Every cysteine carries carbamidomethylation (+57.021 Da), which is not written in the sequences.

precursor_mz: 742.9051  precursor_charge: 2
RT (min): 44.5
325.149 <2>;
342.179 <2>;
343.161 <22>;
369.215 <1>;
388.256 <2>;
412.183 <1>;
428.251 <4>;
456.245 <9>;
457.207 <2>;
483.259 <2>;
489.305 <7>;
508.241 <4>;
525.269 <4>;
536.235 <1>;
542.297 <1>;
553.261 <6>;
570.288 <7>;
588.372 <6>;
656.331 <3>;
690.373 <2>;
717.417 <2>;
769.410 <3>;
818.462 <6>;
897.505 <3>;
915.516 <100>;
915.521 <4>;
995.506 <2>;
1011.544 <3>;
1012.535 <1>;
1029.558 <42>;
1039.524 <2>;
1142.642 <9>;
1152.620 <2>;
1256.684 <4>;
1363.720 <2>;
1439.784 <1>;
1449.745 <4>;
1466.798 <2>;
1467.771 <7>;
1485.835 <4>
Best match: DLNLNPTQ[Deamidated]VTQIK
Probability: 99%
PTMs: deamidation on Q8 | Molecular formula: C64H109N17O23 | Precursor mass error: +5.0 ppm | Cleavages seen: 9 of 12 | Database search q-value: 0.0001 | Neutral mass: 1483.796 Da | Order not fixed by the main ion series: D1-L2, Q11-K13
Explained peaks:
325.149  b3-H2O
342.179  internal-NLN
343.161  b3
388.256  y3
428.251  a4
456.245  b4
489.305  y4
542.297  a5
553.261  b5-NH3
570.288  b5
588.372  y5
717.417  y6
818.462  y7
897.505  y8-H2O
915.516  y8
1011.544  y9-H2O
1012.535  y9-NH3
1029.558  y9
1142.642  y10
1256.684  y11

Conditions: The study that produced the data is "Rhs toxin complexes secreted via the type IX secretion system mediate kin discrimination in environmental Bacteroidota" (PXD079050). Organism(s): Chryseobacterium nematophagum. Sample conditions: material: culture supernatant (secreted proteins); genotype: wild type; time: overnight culture; extract: TCA precipitation. Enzyme: trypsin. Mass spectrometer: timsTOF HT.